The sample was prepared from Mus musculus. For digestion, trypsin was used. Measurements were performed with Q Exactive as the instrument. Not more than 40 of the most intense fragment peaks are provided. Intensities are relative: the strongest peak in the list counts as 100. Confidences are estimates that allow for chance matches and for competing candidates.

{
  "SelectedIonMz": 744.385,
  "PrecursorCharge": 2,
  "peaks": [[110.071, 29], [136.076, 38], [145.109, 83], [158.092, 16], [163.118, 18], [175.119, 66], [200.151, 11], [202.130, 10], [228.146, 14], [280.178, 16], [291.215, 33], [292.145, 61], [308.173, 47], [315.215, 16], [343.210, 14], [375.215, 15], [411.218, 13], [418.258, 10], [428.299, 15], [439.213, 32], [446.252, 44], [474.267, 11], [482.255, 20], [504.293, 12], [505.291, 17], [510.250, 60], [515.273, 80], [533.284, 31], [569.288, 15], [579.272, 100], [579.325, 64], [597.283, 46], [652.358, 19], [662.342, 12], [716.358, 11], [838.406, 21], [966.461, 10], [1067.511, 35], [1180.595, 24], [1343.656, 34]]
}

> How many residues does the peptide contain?
The peptide is 11 residues long.

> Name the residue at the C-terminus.
Arginine [R].

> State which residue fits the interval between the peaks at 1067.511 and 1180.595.
The gap is 113.084, which matches leucine or isoleucine (L/I), residue mass 113.084.

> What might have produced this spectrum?
[+144.1021]-YITQSGDYQLR, probability 99%

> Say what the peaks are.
[(145.109, "intact tag"), (175.119, "y1"), (579.325, "y4"), (308.173, "b1"), (136.076, "imm(Y)"), (1067.511, "y9"), (1180.595, "y10"), (838.406, "y7"), (158.092, "y1-NH3"), (280.178, "a1"), (504.293, "b3-H2O"), (966.461, "y8")]

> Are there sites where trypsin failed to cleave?
Count: 0.

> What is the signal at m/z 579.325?
The m/z 579.325 peak is y4, meaning the last 4 residues (YQLR), charge 1+.

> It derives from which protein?
AP-1 complex subunit mu-2 (Ap1m2, Q9WVP1), residues 411 to 421.